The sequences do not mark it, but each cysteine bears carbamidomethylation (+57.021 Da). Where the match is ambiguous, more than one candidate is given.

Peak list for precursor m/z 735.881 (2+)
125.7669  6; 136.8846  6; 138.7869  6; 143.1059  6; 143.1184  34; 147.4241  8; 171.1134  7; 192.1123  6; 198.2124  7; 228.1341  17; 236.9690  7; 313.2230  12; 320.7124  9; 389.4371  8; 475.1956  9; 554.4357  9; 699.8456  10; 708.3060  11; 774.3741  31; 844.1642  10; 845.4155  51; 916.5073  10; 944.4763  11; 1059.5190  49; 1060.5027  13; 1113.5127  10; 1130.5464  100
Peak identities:
143.1184,a_2
171.1134,b_2
228.1341,b_3
774.3741,y_7
845.4155,y_8
944.4763,y_9
1059.5190,y_10
1113.5127,y_11-NH3
1130.5464,y_11
First choice: GIGIADVATSSTNHK, 99%
Modified residues: none
Monoisotopic mass: 1469.7474 Da
Matched intensity: 67%
Backbone bonds with an ion: 7 of 14
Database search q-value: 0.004
Neutral mass: 1469.747 Da
Order taken from the database: G1-I2, T9-K15

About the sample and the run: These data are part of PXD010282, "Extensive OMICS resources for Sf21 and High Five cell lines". Species in the dataset: Spodoptera frugiperda and Trichoplusia ni. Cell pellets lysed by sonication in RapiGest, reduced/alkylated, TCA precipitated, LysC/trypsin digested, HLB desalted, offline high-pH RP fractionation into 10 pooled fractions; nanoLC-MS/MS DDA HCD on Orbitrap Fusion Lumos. Conditions of this sample: strain: High Five; material: cells; extract: tryptic peptides, high pH reversed-phase prefractionated; method: MaxQuant Andromeda peak list, HCD FTMS. Cleavage enzyme: trypsin. The peak lists were processed by MaxQuant, which moves fragments of known charge to their 1+ m/z.